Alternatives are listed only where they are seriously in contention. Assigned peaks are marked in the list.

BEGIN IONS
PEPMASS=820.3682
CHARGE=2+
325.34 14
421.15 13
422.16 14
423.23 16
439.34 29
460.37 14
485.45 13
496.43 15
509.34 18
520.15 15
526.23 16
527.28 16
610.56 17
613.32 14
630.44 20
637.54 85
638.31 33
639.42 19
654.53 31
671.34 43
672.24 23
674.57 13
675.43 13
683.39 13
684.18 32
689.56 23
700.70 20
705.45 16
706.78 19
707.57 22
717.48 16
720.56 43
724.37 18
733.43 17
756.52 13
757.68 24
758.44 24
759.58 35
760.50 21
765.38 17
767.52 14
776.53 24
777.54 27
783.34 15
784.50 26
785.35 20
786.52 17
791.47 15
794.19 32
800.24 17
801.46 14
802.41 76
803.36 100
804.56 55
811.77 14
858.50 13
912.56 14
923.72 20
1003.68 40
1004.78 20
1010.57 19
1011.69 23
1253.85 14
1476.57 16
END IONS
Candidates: unknown

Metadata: Species sampled: Homo sapiens. Sample details: material: purified piggyBac transposase (excised gel band); extract: in-gel AspN digest. These spectra were measured on LTQ Orbitrap Velos. Fragment m/z values are accurate only to about 0.5.